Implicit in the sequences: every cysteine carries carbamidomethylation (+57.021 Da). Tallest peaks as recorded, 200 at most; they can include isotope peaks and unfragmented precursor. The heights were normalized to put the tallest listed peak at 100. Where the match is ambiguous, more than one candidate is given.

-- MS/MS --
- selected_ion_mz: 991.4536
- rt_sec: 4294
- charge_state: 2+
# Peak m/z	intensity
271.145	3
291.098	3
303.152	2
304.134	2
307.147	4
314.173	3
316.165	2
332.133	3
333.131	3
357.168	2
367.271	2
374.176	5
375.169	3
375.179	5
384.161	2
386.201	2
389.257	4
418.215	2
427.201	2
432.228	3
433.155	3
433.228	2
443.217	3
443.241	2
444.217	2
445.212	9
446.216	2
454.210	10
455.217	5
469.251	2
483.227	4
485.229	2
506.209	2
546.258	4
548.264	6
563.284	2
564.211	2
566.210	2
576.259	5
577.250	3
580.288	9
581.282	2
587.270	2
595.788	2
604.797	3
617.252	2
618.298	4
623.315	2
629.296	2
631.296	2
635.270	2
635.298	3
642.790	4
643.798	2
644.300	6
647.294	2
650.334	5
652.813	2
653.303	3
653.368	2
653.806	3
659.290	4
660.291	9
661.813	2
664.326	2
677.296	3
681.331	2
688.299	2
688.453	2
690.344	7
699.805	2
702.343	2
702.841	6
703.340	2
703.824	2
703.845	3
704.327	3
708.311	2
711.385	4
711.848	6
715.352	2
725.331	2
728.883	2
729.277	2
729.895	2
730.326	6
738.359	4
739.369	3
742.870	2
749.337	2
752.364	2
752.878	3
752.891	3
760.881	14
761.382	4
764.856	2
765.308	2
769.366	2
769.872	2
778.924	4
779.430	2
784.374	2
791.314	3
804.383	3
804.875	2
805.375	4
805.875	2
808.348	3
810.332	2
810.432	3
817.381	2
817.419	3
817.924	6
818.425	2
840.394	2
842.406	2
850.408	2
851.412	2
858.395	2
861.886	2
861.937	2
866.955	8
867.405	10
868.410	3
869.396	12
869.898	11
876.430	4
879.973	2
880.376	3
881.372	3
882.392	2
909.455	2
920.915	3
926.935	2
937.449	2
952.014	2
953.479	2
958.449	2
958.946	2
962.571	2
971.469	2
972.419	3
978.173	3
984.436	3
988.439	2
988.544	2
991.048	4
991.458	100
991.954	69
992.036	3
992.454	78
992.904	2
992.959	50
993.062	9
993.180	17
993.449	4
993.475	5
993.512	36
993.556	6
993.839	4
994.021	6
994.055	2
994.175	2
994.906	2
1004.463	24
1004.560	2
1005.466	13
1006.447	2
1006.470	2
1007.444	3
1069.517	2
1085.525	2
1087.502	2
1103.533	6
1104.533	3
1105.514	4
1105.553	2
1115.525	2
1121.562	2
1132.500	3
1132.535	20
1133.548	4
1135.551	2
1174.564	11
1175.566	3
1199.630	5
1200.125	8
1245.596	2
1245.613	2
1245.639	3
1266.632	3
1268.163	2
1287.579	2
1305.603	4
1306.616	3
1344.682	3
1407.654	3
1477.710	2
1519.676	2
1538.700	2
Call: MLEAMTMAVHEGNIFCK (confidence 0.99)
Modified residues: only the fixed ones
Formula: C84H136N22O25S4
Calculated mass: 1980.8930 Da
Precursor mass error: -0.2 ppm
Backbone bonds with an ion: 14 of 16
Order taken from the database: M1-L2, C16-K17
What each peak is: 304.134 is int(AMT) | 307.147 is y2 | 314.173 is int(LEA) | 374.176 is b3 | 427.201 is b4-H2O | 432.228 is int(GNIF) | 445.212 is b4 | 446.216 is b4 isotope | 454.210 is y3 | 455.217 is y3 isotope | 576.259 is b5 | 644.300 is y11-H2O++ | 653.303 is y11++ | 653.806 is y11++ isotope | 659.290 is b6-H2O | 664.326 is y5-NH3 | 677.296 is b6 | 681.331 is y5 | 699.805 is b13-NH3++ | 703.824 is y12++ | 704.327 is y12++ isotope | 708.311 is b13++ | 738.359 is y6 | 739.369 is y6 isotope | 764.856 is b14++ | 769.366 is y13++ | 769.872 is y13++ isotope | 808.348 is b7 | 867.405 is y7 | 868.410 is y7 isotope | 869.396 is y15++ | 869.898 is y15++ isotope | 991.458 is p++ | 991.954 is p++ isotope | 992.454 is p++ 2nd isotope | 992.959 is p++ 3rd isotope | 1004.463 is y8 | 1005.466 is y8 isotope | 1006.470 is y8 2nd isotope | 1085.525 is y9-H2O | 1103.533 is y9 | 1104.533 is y9 isotope | 1115.525 is b10 | 1174.564 is y10 | 1175.566 is y10 isotope | 1287.579 is y11-H2O | 1305.603 is y11 | 1306.616 is y11 isotope | 1519.676 is y13-H2O

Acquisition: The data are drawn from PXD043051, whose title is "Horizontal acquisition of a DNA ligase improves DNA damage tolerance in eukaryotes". Source species: Adineta vaga. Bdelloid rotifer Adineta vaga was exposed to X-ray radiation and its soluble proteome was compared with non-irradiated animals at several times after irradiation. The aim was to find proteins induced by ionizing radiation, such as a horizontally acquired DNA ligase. Digestion: trypsin. Data acquired on timsTOF Pro.